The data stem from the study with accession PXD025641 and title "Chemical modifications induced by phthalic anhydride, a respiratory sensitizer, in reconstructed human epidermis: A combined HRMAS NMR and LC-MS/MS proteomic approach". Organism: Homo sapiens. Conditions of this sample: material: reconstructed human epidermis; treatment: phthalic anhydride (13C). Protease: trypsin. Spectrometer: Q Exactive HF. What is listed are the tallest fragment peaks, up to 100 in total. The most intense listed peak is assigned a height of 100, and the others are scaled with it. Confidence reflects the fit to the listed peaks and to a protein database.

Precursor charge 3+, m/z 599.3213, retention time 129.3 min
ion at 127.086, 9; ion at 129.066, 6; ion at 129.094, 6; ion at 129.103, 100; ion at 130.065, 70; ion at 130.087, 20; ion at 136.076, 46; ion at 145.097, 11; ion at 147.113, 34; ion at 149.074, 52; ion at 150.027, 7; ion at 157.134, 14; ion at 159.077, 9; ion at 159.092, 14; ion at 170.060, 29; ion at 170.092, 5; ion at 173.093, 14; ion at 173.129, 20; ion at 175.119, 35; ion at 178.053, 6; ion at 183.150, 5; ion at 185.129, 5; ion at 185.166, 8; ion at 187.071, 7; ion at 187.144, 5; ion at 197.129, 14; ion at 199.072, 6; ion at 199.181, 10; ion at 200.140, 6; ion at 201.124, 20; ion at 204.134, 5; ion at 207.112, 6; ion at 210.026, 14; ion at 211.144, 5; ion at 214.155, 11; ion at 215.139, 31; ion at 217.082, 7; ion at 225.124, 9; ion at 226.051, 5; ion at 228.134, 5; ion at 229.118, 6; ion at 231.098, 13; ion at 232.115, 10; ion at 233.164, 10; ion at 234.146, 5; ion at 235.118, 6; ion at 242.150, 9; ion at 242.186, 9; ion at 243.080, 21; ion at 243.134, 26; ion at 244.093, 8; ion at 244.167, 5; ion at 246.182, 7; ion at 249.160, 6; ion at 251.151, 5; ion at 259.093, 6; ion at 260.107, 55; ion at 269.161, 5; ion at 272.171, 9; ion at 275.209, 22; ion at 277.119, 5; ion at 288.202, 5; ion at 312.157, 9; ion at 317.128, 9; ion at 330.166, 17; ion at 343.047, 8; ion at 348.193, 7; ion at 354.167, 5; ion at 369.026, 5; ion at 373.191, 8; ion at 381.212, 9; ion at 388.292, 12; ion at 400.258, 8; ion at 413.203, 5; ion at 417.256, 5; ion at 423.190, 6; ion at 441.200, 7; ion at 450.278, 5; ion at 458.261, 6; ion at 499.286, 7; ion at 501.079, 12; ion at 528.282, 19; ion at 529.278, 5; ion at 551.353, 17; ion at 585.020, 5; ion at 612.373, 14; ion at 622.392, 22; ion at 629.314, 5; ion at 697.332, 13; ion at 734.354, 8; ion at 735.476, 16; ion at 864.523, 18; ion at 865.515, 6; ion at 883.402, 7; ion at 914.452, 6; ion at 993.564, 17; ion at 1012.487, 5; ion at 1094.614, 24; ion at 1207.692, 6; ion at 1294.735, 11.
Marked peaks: y1 (147.11); y2 (275.21); y3 (388.29); y4 (551.35); y5 (622.39); y6 (735.48); y7 (864.52); y8 (993.56); y9 (1094.61); y10 (1207.69); y11 (1294.74); b2 (260.11); b3 (373.19); y1-H2O (129.10); y1-NH3 (130.09); b2-NH3 (243.08); a2 (232.12); IES-H2O internal (312.16); IES internal (330.17); LAY internal (348.19); immonium Y (136.08)
First choice: MQIESLTEELAYLKK, 0.99
Mods: none
Formula: C80H134N18O26S
Monoisotopic mass: 1794.9437 Da
Cleavages seen: 13 of 14
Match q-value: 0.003
Protein match: Keratin, type I cytoskeletal 10 (KRT10, P13645)
Residues: 271-285
Precursor neutral mass: 1794.942 Da
Specificity: one end was not made by the enzyme
Stretches of unproven order: M1-Q2